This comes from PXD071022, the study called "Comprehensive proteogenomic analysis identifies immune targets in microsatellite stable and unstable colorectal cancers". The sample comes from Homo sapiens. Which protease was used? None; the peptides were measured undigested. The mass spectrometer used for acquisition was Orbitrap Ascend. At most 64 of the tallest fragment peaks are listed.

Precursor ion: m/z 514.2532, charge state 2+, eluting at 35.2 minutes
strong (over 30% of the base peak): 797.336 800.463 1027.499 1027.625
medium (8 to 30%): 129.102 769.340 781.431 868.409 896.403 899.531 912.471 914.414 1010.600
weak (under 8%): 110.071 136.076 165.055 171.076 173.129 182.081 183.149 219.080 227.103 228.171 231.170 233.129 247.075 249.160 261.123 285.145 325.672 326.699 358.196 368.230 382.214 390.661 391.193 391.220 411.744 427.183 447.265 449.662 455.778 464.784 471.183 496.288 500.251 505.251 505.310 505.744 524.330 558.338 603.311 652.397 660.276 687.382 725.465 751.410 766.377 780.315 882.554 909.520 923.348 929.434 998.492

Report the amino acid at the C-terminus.
Residue: leucine or isoleucine (L/I).

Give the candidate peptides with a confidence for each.
DMEQRHVL (prob. 0.99)

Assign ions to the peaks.
110.071: immonium H | 219.080: a2 | 231.170: y2 | 247.075: b2 | 326.699: y5^2 | 368.230: y3 | 382.214: y6-H2O^2 | 390.661: b6-NH3^2 | 391.220: y6^2 | 505.251: precursor-H2O^2 | 505.744: precursor-NH3^2 | 524.330: y4 | 660.276: b5 | 769.340: a6 | 780.315: b6-NH3 | 781.431: y6 | 797.336: b6 | 868.409: a7 | 896.403: b7 | 912.471: y7 | 1027.499: precursor
Likely also present: KVLERVNAV, 2+, precursor 514.32. Ions: 228.171: b2 | 558.338: y5 | 687.382: y6 | 725.465: b6 | 800.463: y7 | 899.531: y8